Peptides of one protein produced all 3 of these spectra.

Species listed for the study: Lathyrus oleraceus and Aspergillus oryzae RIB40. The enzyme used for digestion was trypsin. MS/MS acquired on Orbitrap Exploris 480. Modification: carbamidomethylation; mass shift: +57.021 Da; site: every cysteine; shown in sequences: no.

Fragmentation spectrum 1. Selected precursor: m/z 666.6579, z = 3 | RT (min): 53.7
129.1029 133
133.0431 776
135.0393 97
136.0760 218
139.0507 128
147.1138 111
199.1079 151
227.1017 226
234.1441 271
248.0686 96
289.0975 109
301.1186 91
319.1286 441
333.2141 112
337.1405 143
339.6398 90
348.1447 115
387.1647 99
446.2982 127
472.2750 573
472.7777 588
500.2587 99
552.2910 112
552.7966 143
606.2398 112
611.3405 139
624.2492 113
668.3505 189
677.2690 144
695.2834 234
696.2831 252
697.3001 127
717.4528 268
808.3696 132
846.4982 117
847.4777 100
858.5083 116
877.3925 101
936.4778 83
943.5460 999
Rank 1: YACQTALSCPEGTILVSK
Probability: 0.99
Other candidates: none in contention
Peak identities:
129.1029 133 y1-H2O
133.0431 776 imm C(cam)
135.0393 97 ?
136.0760 218 imm Y
139.0507 128 ?
147.1138 111 y1
199.1079 151 int. PE-CO
227.1017 226 int. PE
234.1441 271 y2
248.0686 96 int. SC
289.0975 109 int. CQ
301.1186 91 ?
319.1286 441 ?
333.2141 112 y3
337.1405 143 ?
339.6398 90 ?
348.1447 115 ?
387.1647 99 ?
446.2982 127 y4
472.2750 573 y9++
472.7777 588 y9++ isotope
500.2587 99 ?
552.2910 112 y10++
552.7966 143 y10++ isotope
606.2398 112 b5-H2O
611.3405 139 int. PEGTIL
624.2492 113 b5
668.3505 189 ?
677.2690 144 b6-H2O
695.2834 234 b6
696.2831 252 ?
697.3001 127 ?
717.4528 268 y7
808.3696 132 b7
846.4982 117 y8
847.4777 100 ?
858.5083 116 ?
877.3925 101 b8-H2O
936.4778 83 ?
943.5460 999 y9

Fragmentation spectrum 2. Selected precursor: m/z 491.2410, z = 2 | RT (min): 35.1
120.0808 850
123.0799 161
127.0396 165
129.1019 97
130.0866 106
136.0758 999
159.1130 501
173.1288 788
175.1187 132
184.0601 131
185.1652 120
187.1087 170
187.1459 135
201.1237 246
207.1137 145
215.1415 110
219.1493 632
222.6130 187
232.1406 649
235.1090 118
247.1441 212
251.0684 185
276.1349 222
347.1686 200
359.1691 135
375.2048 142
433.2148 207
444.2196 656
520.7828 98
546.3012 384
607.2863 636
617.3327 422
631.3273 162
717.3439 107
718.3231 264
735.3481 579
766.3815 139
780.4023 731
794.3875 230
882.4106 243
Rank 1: VFQYPDGR
Probability: 0.99
Other candidates: none in contention
Peak identities:
120.0808 850 imm F
123.0799 161 ?
127.0396 165 ?
129.1019 97 ?
130.0866 106 ?
136.0758 999 imm Y
159.1130 501 ?
173.1288 788 ?
175.1187 132 y1
184.0601 131 ?
185.1652 120 ?
187.1087 170 ?
187.1459 135 ?
201.1237 246 ?
207.1137 145 ?
215.1415 110 ?
219.1493 632 a2
222.6130 187 y4++
232.1406 649 y2
235.1090 118 ?
247.1441 212 b2
251.0684 185 ?
276.1349 222 int. FQ
347.1686 200 y3
359.1691 135 y6-H2O++
375.2048 142 b3
433.2148 207 ?
444.2196 656 y4
520.7828 98 ?
546.3012 384 ?
607.2863 636 y5
617.3327 422 ?
631.3273 162 ?
717.3439 107 y6-H2O
718.3231 264 y6-NH3
735.3481 579 y6
766.3815 139 ?
780.4023 731 ?
794.3875 230 ?
882.4106 243 y7

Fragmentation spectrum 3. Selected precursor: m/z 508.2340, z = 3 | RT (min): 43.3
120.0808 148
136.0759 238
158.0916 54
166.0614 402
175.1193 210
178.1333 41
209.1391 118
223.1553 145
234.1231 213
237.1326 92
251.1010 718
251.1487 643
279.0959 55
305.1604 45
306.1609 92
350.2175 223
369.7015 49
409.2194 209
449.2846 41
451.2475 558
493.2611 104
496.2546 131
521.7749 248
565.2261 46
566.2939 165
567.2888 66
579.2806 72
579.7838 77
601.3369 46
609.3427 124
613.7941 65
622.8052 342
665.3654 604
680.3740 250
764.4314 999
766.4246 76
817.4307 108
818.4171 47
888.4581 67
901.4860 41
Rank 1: DYSDGPAHAISFSR
Probability: 0.99
Other candidates: none in contention
Peak identities:
120.0808 148 imm F
136.0759 238 imm Y
158.0916 54 y1-NH3
166.0614 402 ?
175.1193 210 y1
178.1333 41 ?
209.1391 118 ?
223.1553 145 ?
234.1231 213 ?
237.1326 92 ?
251.1010 718 a2
251.1487 643 ?
279.0959 55 b2
305.1604 45 ?
306.1609 92 ?
350.2175 223 ?
369.7015 49 ?
409.2194 209 y3
449.2846 41 ?
451.2475 558 ?
493.2611 104 y9++
496.2546 131 y4
521.7749 248 y10++
565.2261 46 ?
566.2939 165 ?
567.2888 66 ?
579.2806 72 y11++
579.7838 77 y11++ isotope
601.3369 46 ?
609.3427 124 y5
613.7941 65 y12-H2O++
622.8052 342 y12++
665.3654 604 ?
680.3740 250 y6
764.4314 999 ?
766.4246 76 ?
817.4307 108 y7
818.4171 47 ?
888.4581 67 y8
901.4860 41 ?

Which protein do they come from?
pectinesterase (AO090020000404, Q2U4C1, Aspergillus oryzae).

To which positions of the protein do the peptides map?
YACQTALSCPEGTILVSK (25-42), DYSDGPAHAISFSR (172-185), VFQYPDGR (367-374).

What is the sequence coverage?
The peptides cover 40 of the 388 residues, i.e. 10%.